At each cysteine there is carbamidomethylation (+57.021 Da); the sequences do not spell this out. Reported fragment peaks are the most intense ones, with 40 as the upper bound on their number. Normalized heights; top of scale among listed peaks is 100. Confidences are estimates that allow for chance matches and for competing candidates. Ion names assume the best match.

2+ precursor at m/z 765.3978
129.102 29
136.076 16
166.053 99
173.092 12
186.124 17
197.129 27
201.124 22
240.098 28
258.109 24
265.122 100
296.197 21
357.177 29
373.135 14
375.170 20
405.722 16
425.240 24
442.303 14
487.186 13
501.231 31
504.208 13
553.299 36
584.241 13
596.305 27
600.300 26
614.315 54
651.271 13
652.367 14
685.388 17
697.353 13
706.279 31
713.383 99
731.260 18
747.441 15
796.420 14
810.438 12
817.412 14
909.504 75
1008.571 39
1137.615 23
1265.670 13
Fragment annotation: 166.053 (y1) | 173.092 (a2) | 186.124 (internal GK) | 197.129 (internal VP) | 201.124 (y2-CH4SO) | 240.098 (internal EQ-H2O) | 258.109 (internal EQ) | 265.122 (y2) | 296.197 (internal VPV) | 357.177 (internal VEQ) | 373.135 (b4) | 375.170 (y3-H2O) | 405.722 (b8²⁺) | 425.240 (internal PVVE) | 501.231 (b5) | 504.208 (y4-H2O) | 553.299 (internal PVVEQ) | 596.305 (b6-H2O) | 614.315 (b6) | 652.367 (internal PVVEQV) | 685.388 (a7) | 713.383 (b7) | 810.438 (b8) | 817.412 (y7) | 909.504 (b9) | 1008.571 (b10) | 1137.615 (b11) | 1265.670 (b12)
Peptide: AEDGKIVPVVEQVM(ox) (prob. 99%)
Calculated mass: 1528.7807 Da | Explained intensity: 81% | Bonds covered: 10 of 13 | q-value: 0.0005 | Organism: Caenorhabditis elegans | Neutral mass: 1528.781 Da | Cleavage: one end was not made by the enzyme | Stretches of unproven order: A1-G4

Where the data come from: The sample was sourced from Caenorhabditis elegans. The sample: strain: syp-4::ha(ie29); gfp::cosa-1(meIs8); genotype: HA-tagged SYP-4, GFP-tagged COSA-1; material: meiotic nuclei from germline; time: young adult (48 hours after L1); medium: peptone-enriched nematode growth medium with E. coli OP50; treatment: bait: anti-HA antibody (SYP-4::HA); extract: anti-HA immunoprecipitation, in-gel digestion. Digestion: chymotrypsin.